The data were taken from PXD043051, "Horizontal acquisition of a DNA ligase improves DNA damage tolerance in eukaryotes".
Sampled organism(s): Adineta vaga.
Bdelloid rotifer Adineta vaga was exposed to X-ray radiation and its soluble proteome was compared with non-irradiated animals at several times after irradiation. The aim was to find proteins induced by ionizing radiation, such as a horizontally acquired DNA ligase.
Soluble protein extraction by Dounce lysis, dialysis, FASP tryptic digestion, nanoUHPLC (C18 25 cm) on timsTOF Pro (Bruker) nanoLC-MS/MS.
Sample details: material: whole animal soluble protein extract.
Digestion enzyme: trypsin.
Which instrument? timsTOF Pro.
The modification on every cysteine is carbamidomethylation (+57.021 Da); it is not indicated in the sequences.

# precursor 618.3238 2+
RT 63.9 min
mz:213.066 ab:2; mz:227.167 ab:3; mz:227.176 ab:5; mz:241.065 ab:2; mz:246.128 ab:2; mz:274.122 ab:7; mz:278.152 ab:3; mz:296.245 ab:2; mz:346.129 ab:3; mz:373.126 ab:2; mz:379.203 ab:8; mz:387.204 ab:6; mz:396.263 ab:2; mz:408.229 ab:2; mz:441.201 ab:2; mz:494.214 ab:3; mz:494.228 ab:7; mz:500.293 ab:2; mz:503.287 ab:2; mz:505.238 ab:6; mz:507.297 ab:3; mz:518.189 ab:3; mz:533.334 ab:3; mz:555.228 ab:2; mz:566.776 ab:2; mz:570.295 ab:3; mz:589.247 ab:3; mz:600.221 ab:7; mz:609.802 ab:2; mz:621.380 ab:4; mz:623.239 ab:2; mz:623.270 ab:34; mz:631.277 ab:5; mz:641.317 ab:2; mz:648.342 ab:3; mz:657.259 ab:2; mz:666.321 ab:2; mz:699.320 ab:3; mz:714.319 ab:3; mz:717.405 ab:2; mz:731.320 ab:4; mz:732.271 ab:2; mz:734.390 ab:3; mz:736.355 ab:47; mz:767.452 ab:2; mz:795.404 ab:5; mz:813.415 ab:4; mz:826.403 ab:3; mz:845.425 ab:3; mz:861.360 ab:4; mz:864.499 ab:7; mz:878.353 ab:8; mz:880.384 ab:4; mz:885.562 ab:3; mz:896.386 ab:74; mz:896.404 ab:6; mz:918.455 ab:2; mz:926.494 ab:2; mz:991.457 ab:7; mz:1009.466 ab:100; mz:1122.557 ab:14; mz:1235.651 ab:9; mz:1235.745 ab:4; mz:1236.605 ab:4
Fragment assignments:
- y2, 278.152
- y3, 379.203
- y4, 494.228
- y5, 623.270
- y6, 736.355
- y7, 896.386
- y8, 1009.466
- y8++, 505.238
- y9, 1122.557
- b2, 227.176
- b4, 500.293
- y8-H2O, 991.457
- p-NH3++, 609.802
- int. LC-CO, 246.128
- int. LC, 274.122
- int. LLC, 387.204
- int. CLED, 518.189
Match: LLLCLEDTMK (99%)
Mods: only the fixed ones
Elemental formula: C53H94N12O17S2
Calculated monoisotopic mass: 1234.6301 Da
Precursor mass error: +2.4 ppm
Share of listed intensity explained: 68%
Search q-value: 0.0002
Order not shown by the fragments: M9-K10